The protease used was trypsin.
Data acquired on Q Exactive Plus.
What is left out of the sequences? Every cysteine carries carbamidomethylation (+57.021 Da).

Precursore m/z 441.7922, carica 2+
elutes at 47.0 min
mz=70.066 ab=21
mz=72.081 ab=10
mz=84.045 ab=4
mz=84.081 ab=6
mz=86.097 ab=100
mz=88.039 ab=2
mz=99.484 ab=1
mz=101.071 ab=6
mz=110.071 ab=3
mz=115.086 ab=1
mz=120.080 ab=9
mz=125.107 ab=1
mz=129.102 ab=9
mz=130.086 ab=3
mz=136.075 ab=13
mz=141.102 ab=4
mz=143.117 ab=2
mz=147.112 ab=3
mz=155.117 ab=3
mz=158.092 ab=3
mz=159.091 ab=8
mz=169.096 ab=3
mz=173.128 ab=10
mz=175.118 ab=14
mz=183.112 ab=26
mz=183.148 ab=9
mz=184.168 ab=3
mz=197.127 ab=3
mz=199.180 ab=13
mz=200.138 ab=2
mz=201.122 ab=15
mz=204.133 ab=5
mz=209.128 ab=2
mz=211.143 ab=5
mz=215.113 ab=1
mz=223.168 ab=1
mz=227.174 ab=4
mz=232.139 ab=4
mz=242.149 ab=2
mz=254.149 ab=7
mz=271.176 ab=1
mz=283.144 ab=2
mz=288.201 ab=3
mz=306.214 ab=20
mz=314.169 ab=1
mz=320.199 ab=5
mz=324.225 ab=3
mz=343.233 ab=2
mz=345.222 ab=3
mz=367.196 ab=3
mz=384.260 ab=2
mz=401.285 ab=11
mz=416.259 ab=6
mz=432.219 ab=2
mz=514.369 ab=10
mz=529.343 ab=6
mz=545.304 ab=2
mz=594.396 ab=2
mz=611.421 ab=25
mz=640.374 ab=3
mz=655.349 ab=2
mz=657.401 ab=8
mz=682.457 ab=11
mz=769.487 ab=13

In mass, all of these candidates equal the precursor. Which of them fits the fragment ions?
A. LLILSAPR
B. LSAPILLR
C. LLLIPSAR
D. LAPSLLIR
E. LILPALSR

Option B. Count of matched b and y ions: 4 for A, 9 for B, 3 for C, 5 for D and 3 for E.

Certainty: 0.99
Fragment ions:
70.066 → imm(P)
86.097 → imm(L/I)
141.102 → AP-CO internal
158.092 → y1-NH3
169.096 → AP internal
173.128 → a2
175.118 → y1
183.112 → b2-H2O
183.148 → PI-CO internal
199.180 → IL-CO internal
201.122 → b2
211.143 → PI internal
227.174 → IL internal
254.149 → b3-H2O
271.176 → y2-NH3
288.201 → y2
306.214 → y5^2
324.225 → PIL internal
384.260 → y3-NH3
401.285 → y3
514.369 → y4
594.396 → y5-NH3
611.421 → y5
682.457 → y6
769.487 → y7